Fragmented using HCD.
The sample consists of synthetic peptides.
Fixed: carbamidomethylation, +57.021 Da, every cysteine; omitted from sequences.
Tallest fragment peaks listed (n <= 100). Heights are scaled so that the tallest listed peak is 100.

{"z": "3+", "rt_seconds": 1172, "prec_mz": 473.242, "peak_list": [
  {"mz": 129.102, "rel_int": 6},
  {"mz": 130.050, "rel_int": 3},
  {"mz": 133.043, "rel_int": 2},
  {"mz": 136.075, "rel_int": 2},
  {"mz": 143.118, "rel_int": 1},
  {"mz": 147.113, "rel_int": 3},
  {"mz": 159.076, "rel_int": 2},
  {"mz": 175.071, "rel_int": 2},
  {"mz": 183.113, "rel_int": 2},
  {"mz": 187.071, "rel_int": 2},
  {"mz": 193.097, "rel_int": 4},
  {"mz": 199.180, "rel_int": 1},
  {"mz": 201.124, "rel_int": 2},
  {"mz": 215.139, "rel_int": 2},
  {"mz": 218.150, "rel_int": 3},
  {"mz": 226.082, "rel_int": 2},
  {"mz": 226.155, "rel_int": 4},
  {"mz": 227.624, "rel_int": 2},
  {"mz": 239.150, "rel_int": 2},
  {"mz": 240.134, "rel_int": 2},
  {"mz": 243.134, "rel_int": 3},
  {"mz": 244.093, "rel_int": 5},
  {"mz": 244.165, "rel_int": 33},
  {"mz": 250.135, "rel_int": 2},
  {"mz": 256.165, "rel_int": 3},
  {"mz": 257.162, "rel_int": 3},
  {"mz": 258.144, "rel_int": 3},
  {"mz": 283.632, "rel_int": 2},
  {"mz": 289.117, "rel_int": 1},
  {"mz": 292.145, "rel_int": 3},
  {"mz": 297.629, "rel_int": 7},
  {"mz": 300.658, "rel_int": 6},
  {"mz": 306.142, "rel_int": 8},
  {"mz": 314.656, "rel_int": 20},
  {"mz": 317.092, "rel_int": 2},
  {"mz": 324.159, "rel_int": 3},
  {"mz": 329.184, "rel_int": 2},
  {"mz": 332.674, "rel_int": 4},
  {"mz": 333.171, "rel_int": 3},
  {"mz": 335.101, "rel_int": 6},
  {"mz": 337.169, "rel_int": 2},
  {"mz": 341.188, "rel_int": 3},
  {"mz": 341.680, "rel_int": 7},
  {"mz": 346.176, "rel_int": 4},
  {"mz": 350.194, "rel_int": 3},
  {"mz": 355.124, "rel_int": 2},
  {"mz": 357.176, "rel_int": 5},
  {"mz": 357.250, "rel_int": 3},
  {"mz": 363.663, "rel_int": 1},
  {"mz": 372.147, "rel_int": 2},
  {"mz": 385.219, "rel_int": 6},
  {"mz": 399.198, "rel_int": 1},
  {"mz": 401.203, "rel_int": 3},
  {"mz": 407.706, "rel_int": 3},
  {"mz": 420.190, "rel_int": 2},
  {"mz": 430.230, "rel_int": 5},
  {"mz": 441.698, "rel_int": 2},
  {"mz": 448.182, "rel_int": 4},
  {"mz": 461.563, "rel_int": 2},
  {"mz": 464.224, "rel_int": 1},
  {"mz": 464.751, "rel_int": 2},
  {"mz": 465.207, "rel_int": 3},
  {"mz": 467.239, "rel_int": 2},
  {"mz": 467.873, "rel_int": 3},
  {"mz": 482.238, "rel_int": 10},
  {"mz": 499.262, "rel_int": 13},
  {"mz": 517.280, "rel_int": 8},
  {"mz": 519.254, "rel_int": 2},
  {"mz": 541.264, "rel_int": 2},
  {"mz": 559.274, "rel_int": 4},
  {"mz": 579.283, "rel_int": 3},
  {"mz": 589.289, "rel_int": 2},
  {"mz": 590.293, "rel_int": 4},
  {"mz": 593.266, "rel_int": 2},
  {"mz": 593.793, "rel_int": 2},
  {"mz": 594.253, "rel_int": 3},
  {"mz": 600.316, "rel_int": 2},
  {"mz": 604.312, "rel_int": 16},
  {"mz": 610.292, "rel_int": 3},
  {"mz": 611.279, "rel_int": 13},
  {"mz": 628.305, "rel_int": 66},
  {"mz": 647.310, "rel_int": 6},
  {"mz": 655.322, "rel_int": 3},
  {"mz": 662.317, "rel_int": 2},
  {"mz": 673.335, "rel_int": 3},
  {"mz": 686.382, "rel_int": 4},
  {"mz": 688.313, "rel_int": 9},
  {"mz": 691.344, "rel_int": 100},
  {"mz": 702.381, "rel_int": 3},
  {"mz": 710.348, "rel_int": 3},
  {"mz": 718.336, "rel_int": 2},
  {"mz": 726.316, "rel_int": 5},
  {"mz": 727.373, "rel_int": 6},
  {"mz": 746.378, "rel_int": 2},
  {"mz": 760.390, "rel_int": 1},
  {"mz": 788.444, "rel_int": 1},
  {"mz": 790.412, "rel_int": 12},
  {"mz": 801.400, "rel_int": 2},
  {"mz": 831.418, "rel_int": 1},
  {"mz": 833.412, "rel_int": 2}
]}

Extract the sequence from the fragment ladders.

The neutral mass calculated from the precursor m/z 473.242 and charge 3+ is 1416.704 Da.

y series, C-terminal end first, starting from the mass of water plus a proton (19.018):
y1 147.113: +128.095 = K
y2 244.165: +97.052 = P
y3 357.250: +113.085 = L/I
y4 517.280: +160.030 = C(+57.02)
y5 604.312: +87.032 = S
y6 691.344: +87.032 = S
y7 790.412: +99.068 = V
Interval from the last y ion to the full peptide (MH+): 627.30 = a gap, not read here

The b-ion series, read from the N-terminus, with a start of 1.007 (one proton):
b2 257.162: +256.155 = a gap that fits K + Q (order open)
b3 385.219: +128.057 = Q
b4 499.262: +114.043 = N
b5 628.305: +129.043 = E
b6 727.373: +99.068 = V

From these steps alone: <256.155>QNEVSSCLPK. Read L as L or I.

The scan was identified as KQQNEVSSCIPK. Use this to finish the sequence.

- KQ: calculated 256.154, observed 256.155
Total: 1416.703 Da calculated, 1416.704 Da from the precursor.

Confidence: near certain
Ion assignments:
147.113,y1
244.165,y2
357.250,y3
517.280,y4
604.312,y5
691.344,y6
346.176,y6^2
790.412,y7
257.162,b2
385.219,b3
499.262,b4
250.135,b4^2
628.305,b5
314.656,b5^2
727.373,b6
407.706,b7^2
129.102,y1-H2O
226.155,y2-H2O
673.335,y6-H2O
337.169,y6-H2O^2
239.150,b2-H2O
240.134,b2-NH3
482.238,b4-NH3
610.292,b5-H2O
611.279,b5-NH3
306.142,b5-NH3^2
710.348,b6-NH3
467.239,prec-H2O^3
175.071,int. SS
226.082,int. NE-H2O
244.093,int. NE
317.092,int. SSC-H2O
335.101,int. SSC
448.182,int. SSCI
133.043,imm C(cam)